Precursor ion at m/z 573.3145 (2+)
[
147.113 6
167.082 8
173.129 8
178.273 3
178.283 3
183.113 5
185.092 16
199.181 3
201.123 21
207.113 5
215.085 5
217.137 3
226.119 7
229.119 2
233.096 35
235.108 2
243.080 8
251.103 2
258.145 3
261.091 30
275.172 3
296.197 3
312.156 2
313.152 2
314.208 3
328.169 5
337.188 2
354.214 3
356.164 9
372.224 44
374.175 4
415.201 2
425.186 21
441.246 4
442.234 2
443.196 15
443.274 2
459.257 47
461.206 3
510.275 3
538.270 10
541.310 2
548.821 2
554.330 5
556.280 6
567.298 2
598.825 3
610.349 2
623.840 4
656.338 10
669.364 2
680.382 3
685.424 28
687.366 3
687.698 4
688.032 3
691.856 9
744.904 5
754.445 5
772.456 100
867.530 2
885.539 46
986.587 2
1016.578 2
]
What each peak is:
147.113: y_1 +K
275.172: y_2 +Q
372.224: y_3 +P
459.257: y_4 +S
685.424: y_6 +LL
772.456: y_7 +S
885.539: y_8 +I
443.274: y_8(2+)
1016.578: y_9 +M
261.091: b_2 +EM
374.175: b_3 +I
461.206: b_4 +S
258.145: y_2-17
354.214: y_3-18
441.246: y_4-18
442.234: y_4-17
554.330: y_5-18
754.445: y_7-18
867.530: y_8-18
243.080: b_2-18
356.164: b_3-18
443.196: b_4-18
556.280: b_5-18
669.364: b_6-18
233.096: a_2
167.082: SP-18 internal
173.129: IS-28 internal
183.113: IS-18 internal
185.092: SP internal
201.123: IS internal
226.119: PQ internal
296.197: ISL-18 internal
313.152: SPQ internal
314.208: ISL internal
Top candidate: EMISLLSPQK
Confidence in the match: 99%
Competing matches: none found
PTMs: none
Chemical formula: C50H88N12O16S
Precursor mass error: -1.5 ppm
Explained intensity: 80%
Cleavages seen: 8 of 9
Measured neutral mass: 1144.614 Da
Stretches of unproven order: none

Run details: Species in the dataset: Homo sapiens and Mus musculus. Experimental condition: genotype: JMJD5 wild type. Digestion of the proteins employed trypsin. Which instrument and fragmentation? Orbitrap Fusion Lumos and HCD.